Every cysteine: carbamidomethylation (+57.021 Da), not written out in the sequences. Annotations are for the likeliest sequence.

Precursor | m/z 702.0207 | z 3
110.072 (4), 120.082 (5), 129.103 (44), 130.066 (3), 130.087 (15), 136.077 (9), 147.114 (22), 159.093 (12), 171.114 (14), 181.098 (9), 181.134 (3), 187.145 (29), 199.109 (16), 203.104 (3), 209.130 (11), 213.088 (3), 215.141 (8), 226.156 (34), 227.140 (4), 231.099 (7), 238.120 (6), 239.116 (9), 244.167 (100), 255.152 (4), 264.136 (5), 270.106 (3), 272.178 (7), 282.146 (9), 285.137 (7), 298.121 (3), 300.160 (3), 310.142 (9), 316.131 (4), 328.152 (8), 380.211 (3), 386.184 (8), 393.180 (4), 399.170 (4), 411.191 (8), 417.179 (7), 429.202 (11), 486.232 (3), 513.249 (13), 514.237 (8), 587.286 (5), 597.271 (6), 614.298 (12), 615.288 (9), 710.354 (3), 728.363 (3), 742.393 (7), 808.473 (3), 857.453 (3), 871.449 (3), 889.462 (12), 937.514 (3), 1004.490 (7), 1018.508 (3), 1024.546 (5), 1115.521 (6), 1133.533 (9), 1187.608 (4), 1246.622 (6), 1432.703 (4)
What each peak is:
147.114 → y_1
244.167 → y_2
857.453 → y_7
199.109 → b_2
300.160 → b_3
429.202 → b_4
615.288 → b_5
728.363 → b_6
129.103 → y_1-H2O
130.087 → y_1-NH3
226.156 → y_2-H2O
227.140 → y_2-NH3
181.098 → b_2-H2O
282.146 → b_3-H2O
411.191 → b_4-H2O
597.271 → b_5-H2O
710.354 → b_6-H2O
171.114 → a_2
587.286 → a_5
203.104 → int TE-CO
213.088 → int DP
231.099 → int TE
239.116 → int TH
285.137 → int HF
298.121 → int EW-H2O
310.142 → int PTE-H2O
316.131 → int EW
328.152 → int PTE
386.184 → int THF
399.170 → int TEW-H2O
417.179 → int TEW
513.249 → int HFLD
514.237 → int PTEW
110.072 → H immonium
120.082 → F immonium
159.093 → W immonium
Best hit: TPTEWIQ(deam)DFKTHFLDPK (good, 85%); else TPTEWIQDFKTHFLDPK at M+1 (speculative, 10%)
Calculated monoisotopic mass: 2103.0313 Da; Bond coverage: 8 of 16; Source protein: Acyl-coenzyme A thioesterase THEM4 (THEM4, Q5T1C6); Species: Homo sapiens; Measured neutral mass: 2103.040 Da; Stretches of unproven order: T1-P2, Q7-K10, T11-D15

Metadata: The sample derives from Homo sapiens. Digestion enzyme: trypsin. Fragmentation | HCD.